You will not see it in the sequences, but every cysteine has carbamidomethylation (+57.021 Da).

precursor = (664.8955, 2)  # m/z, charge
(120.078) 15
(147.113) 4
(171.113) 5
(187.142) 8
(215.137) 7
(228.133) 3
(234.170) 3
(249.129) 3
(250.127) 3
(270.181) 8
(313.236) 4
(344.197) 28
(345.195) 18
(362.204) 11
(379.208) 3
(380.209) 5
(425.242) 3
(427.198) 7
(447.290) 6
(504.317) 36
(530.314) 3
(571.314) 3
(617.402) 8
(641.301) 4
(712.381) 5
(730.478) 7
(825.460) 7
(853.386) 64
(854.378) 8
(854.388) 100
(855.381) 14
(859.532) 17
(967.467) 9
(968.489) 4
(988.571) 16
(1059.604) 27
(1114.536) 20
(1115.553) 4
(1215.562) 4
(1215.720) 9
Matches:
1. IGVAEELIPLFK (prob. 99%)
Calculated monoisotopic mass: 1327.7751 Da
Mass error: +1.0 ppm
Intensity explained: 33%
Measured neutral mass: 1327.776 Da
Residues the ladder does not order: P9-F11
Fragment ions: 504.32 y4, 1059.60 y9, 859.53 y7, 988.57 y8, 120.08 imm(F), 1215.72 y11, 270.18 b3, 617.40 y5, 730.48 y6, 825.46 b8, 171.11 b2, 712.38 b7, 147.11 y1, 228.13 GVA internal, 530.31 y9²⁺
Probable co-eluting peptide: LTFLPDFDFGR (2+, m/z 664.34): 215.14 b2, 362.20 b3, 379.21 y3, 641.30 y5, 853.39 y7

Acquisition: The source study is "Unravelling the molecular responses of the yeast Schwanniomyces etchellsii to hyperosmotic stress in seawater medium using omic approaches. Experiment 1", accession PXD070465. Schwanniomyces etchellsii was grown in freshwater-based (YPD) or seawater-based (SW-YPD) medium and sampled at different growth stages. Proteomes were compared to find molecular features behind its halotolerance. Recorded for this sample: organism: Schwanniomyces etchellsii; strain: CECT 11406; material: yeast cells. The peptides come from proteins digested with trypsin. Source instrument: TripleTOF 6600+.